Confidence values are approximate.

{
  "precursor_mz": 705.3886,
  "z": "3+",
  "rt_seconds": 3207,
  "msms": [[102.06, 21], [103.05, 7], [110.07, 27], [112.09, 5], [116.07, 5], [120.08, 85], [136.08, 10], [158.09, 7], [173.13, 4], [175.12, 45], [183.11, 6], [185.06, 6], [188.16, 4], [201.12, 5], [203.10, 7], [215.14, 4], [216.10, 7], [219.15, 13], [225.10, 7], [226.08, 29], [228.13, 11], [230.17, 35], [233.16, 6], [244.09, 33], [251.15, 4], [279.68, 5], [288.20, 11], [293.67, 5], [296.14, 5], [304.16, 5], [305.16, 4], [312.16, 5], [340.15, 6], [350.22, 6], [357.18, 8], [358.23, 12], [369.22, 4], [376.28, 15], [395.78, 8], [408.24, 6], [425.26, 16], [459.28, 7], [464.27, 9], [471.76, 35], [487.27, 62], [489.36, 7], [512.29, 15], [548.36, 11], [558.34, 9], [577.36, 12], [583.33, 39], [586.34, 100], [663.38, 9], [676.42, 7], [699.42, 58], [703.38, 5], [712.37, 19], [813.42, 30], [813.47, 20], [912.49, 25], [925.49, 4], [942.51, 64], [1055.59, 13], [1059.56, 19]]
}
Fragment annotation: {"y1 +R": 175.12, "y2 +L": 288.20, "y3 +H": 425.26, "y4 +S": 512.29, "y5 +A": 583.33, "y6 +E": 712.37, "y7 +T": 813.42, "y8 +V": 912.49, "y9 +F": 1059.56, "b1 +(+229.16)-Q": 358.23, "b2 +E": 487.27, "b3 +V": 586.34, "b4 +I": 699.42, "b5 +N": 813.47, "b6 +E": 942.51, "b7 +L": 1055.59, "y1-NH3": 158.09, "y3-NH3": 408.24, "b6-NH3": 925.49, "a2": 459.28, "a3": 558.34, "internal-VT-CO": 173.13, "internal-VT-H2O": 183.11, "internal-VT": 201.12, "internal-NE-CO": 216.10, "internal-SH": 225.10, "internal-NE-H2O": 226.08, "internal-IN": 228.13, "internal-NE": 244.09, "internal-HL": 251.15, "internal-ASH": 296.14, "internal-INE": 357.18, "Imm-E": 102.06, "Imm-H": 110.07, "Imm-R-NH3": 112.09, "Imm-F": 120.08, "intact tag": 230.17}
Proposed sequence: (+229.16)-QEVINELFVTEASHLR (prob. 99%)
Elemental formula: C91[13C]4H153N24[15N]O29
Cleavages seen: 15 of 15
Protein: Rho guanine nucleotide exchange factor 11 (Arhgef11, Q68FM7)
Protein positions: 766-781
Taxon: Mus musculus

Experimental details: Biological source: Mus musculus. Experimental condition: strain: C57BL/6 background; material: tibialis anterior muscle; health: mixed: healthy and Duchenne muscular dystrophy models; time: 16 weeks of age; multiplexed genotypes: wild type, mdx, mdx52 (3 mice each); fraction: IEF fraction 63. The digest was prepared with trypsin. Precursors were fragmented using HCD; instrument: Q Exactive.